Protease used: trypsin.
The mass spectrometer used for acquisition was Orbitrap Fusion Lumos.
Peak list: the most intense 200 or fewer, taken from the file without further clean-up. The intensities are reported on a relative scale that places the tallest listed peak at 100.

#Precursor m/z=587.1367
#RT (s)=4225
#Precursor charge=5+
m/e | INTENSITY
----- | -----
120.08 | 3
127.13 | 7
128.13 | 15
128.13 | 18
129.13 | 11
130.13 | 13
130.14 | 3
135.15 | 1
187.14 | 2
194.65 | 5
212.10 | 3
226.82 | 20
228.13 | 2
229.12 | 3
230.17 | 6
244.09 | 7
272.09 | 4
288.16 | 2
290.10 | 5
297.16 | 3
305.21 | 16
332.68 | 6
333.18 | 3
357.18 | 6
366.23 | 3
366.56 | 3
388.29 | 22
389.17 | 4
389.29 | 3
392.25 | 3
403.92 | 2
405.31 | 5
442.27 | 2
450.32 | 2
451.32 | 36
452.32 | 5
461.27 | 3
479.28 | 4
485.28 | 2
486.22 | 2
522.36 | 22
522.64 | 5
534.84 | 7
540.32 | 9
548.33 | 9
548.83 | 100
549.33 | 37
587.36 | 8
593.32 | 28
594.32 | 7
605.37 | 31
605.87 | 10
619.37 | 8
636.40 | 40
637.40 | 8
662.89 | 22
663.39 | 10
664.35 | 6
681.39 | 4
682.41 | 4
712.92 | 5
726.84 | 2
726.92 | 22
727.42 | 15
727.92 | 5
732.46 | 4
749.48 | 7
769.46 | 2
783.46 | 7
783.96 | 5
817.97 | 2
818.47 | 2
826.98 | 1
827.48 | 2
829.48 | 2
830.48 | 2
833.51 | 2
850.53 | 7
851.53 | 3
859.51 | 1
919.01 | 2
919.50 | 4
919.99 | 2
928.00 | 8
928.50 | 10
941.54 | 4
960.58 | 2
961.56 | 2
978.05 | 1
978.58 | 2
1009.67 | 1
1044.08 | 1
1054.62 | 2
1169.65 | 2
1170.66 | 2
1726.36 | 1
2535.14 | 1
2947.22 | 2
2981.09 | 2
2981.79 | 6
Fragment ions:
* 127.13 = tag reporter
* 128.13 = tag reporter
* 128.13 = tag reporter
* 129.13 = tag reporter
* 130.13 = tag reporter
* 130.14 = tag reporter
* 135.15 = tag reporter
* 228.13 = int VQ
* 229.12 = int ID
* 244.09 = int DQ
* 272.09 = int SSD-H2O
* 290.10 = int SSD
* 305.21 = cleaved tag
* 357.18 = int IDQ
* 389.17 = int SSDV
* 392.25 = b1
* 451.32 = y1
* 452.32 = y1 13C
* 461.27 = b2-H2O
* 479.28 = b2
* 522.36 = y2
* 540.32 = b5-NH3++
* 548.83 = b5++
* 549.33 = b5++ 13C
* 593.32 = b3
* 594.32 = b3 13C
* 605.37 = b6++
* 605.87 = b6++ 13C
* 619.37 = y3-NH3
* 636.40 = y3
* 637.40 = y3 13C
* 662.89 = b7++
* 663.39 = b7++ 13C
* 664.35 = b4
* 726.92 = b8++
* 727.42 = b8++ 13C
* 727.92 = b8++ 13C2
* 732.46 = y4-NH3
* 749.48 = y4
* 783.46 = b9++
* 783.96 = b9++ 13C
* 817.97 = b10-H2O++
* 818.47 = b10-H2O++ 13C
* 826.98 = b10++
* 827.48 = b10++ 13C
* 833.51 = y5-NH3
* 850.53 = y5
* 851.53 = y5 13C
* 928.00 = b12++
* 928.50 = b12++ 13C
* 960.58 = y6-H2O
* 961.56 = y6-NH3
Candidates:
- [TMTpro]-SSNAK[TMTpro]IDQLSSDVQTLNAK[TMTpro] (confidence 99%)
Modifications: a TMTpro tag on the N-terminus, a TMTpro tag on K5 and a TMTpro tag on K19 | Molecular formula: C107[13C]21H218N28[15N]6O42 | Matched intensity: 77% | Neutral mass: 2930.647 Da | Specificity: one end was not made by the enzyme | Order not shown by the fragments: S11-D12, V13-Q14